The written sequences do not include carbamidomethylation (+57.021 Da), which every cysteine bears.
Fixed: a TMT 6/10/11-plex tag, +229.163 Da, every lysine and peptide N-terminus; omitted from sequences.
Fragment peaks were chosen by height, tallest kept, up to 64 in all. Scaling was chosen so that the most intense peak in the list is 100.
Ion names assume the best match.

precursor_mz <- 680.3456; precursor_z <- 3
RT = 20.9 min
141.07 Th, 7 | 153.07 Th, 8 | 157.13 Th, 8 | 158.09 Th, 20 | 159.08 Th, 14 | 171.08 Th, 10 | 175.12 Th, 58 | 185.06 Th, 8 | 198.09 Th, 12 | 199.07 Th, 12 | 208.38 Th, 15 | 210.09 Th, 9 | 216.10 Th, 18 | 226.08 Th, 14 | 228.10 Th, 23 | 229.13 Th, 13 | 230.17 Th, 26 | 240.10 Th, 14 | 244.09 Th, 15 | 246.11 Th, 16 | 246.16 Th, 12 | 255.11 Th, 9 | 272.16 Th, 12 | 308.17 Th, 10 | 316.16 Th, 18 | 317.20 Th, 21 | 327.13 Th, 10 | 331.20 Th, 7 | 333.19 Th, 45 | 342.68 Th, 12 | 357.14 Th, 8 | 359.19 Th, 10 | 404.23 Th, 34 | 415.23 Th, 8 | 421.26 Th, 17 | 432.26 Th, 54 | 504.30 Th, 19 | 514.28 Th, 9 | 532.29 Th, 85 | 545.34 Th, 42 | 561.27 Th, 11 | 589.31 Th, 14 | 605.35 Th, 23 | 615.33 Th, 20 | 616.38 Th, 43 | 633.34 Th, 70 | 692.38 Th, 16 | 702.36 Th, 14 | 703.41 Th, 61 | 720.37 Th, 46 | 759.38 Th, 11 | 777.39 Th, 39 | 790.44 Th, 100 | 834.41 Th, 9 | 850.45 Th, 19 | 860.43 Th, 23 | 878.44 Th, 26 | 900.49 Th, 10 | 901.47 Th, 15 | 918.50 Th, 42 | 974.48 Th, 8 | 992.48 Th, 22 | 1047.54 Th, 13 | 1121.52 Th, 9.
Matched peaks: 175.12 y1, 246.16 y2, 333.19 y3, 432.26 y4, 545.34 y5, 616.38 y6, 703.41 y7, 790.44 y8, 918.50 y9, 1047.54 y10, 317.20 b1, 404.23 b2, 532.29 b3, 633.34 b4, 720.37 b5, 777.39 b6, 878.44 b7, 992.48 b8, 1121.52 b9, 158.09 y1-17, 229.13 y2-17, 316.16 y3-17, 415.23 y4-17, 900.49 y9-18, 901.47 y9-17, 514.28 b3-18, 615.33 b4-18, 702.36 b5-18, 759.38 b6-18, 860.43 b7-18, 974.48 b8-18, 504.30 a3, 605.35 a4, 692.38 a5, 850.45 a7, 141.07 int. GT-18, 159.08 int. GT, 198.09 int. SQ-18, 216.10 int. SQ, 226.08 int. NE-18, 228.10 int. TSG-18, 244.09 int. NE, 246.11 int. TSG, 272.16 int. SAI, 359.19 int. SSAI, 230.17 whole tag
First choice: SSQTSGTNEQSSAIVSAR (99%)
Modified residues: only the fixed ones
Bonds covered: 17 of 17
Protein's organism: Homo sapiens
Observed mass: 2038.015 Da

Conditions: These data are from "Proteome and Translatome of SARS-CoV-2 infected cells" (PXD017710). organism=Homo sapiens. Sample details: run type: fraction series; material: cells; fraction: 2. The protein sample was treated with trypsin for digestion. Fragmentation: HCD; instrument: Q Exactive HF.